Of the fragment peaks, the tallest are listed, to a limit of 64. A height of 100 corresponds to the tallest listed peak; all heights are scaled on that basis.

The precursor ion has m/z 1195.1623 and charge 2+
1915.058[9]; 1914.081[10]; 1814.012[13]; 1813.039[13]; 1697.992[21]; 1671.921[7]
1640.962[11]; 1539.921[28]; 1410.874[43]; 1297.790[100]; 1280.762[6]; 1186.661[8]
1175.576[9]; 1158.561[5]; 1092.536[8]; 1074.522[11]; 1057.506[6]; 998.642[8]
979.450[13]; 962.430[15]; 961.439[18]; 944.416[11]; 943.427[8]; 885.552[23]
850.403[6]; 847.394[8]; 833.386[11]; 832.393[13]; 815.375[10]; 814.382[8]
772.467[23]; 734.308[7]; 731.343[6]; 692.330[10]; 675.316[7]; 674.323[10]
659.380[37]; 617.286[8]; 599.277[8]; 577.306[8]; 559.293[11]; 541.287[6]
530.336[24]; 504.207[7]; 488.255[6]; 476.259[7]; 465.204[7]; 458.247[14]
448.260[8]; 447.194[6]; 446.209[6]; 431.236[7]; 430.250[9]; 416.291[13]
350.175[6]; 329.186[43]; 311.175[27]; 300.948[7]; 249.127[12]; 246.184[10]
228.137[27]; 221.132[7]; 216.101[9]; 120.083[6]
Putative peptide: LNTFTDGTEITPTLLIENGIVK
Assignment confidence: high, 99%
Modifications: none; Calculated mass: 2388.2788 Da; Cleavages seen: 16 of 21; From protein: Large ribosomal subunit protein uL15 (rplO, A0AB35G061); Taxon: Leuconostoc gelidum; Observed mass: 2388.310 Da
Annotation: 246.18: y2+, 416.29: y4+, 530.34: y5+, 659.38: y6+, 772.47: y7+, 885.55: y8+, 998.64: y9+, 1297.79: y12+, 1410.87: y13+, 1539.92: y14+, 1640.96: y15+, 1697.99: y16+, 1914.08: y18+, 228.14: b2+, 329.19: b3+, 476.26: b4+, 577.31: b5+, 692.33: b6+, 850.40: b8+, 979.45: b9+, 1092.54: b10+, 1280.76: y12-NH3+, 311.18: b3-H2O+, 458.25: b4-H2O+, 559.29: b5-H2O+, 674.32: b6-H2O+, 731.34: b7-H2O+, 832.39: b8-H2O+, 833.39: b8-NH3+, 961.44: b9-H2O+, 962.43: b9-NH3+, 1074.52: b10-H2O+, 1175.58: b11-H2O+, 448.26: a4+, 216.10: internal-NT, 221.13: internal-TF-CO, 249.13: internal-TF, 350.18: internal-TFT, 465.20: internal-TFTD, 120.08: imm(F)

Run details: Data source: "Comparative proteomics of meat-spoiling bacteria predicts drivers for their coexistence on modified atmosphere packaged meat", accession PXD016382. Experimental condition: material: bacterial cells; medium: meat simulation medium; time: exponential growth phase. Digested with trypsin. Acquisition: HCD on Q Exactive HF-X.